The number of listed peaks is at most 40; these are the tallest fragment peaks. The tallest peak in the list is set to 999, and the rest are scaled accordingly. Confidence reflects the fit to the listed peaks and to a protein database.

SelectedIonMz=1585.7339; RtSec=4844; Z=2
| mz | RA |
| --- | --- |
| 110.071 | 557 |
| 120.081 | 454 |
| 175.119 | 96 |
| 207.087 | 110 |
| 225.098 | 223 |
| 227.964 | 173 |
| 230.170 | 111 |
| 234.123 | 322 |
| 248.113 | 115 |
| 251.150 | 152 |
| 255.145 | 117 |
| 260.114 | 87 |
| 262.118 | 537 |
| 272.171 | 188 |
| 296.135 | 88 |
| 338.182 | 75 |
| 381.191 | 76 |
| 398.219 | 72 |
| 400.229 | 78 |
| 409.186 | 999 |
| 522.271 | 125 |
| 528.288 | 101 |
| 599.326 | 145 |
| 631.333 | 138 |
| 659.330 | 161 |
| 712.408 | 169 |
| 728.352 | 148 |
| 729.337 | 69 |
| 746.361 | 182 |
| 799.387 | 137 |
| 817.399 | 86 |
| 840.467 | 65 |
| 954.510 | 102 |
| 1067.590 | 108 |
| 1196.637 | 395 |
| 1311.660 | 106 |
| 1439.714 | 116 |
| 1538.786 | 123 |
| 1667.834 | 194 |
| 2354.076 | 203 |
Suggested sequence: NFFIHSAPEESEDEVQDELNQLAQQPR (prob. 99%)
Molecular formula: C136H204N38O50 | Precursor error: -1.8 ppm | Protein match: LD21452p (TwdlW, Q8IH13) | Protein's organism: Drosophila melanogaster | Measured neutral mass: 3169.453 Da | Residues the ladder does not order: N1-F2, P8-D13
Fragment ions: 110.071 is H immonium; 120.081 is F immonium; 175.119 is y1; 207.087 is internal-HS-H2O; 225.098 is internal-HS; 234.123 is a2; 251.150 is internal-IH; 255.145 is y2-NH3; 262.118 is b2; 272.171 is y2; 296.135 is internal-HSA; 338.182 is internal-IHS; 381.191 is a3; 398.219 is internal-FIH; 400.229 is y3; 409.186 is b3; 522.271 is b4; 528.288 is y4; 599.326 is y5; 631.333 is a5; 659.330 is b5; 712.408 is y6; 728.352 is b6-H2O; 729.337 is b6-NH3; 746.361 is b6; 799.387 is b7-H2O; 817.399 is b7; 840.467 is y7; 954.510 is y8; 1067.590 is y9; 1196.637 is y10; 1311.660 is y11; 1439.714 is y12; 1538.786 is y13; 1667.834 is y14; 2354.076 is y20

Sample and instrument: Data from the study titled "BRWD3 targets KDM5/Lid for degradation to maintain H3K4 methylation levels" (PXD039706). Sample source (organism): Drosophila melanogaster. The sample: material: embryos; time: 18-24 h after egg laying; extract: anti-HA immunoprecipitation; mixed conditions: BRWD3-HA IP and Oregon-R control IP, 3 replicates each. Enzymatic digestion was performed using trypsin. Instrument: Orbitrap Fusion (fragmentation by HCD).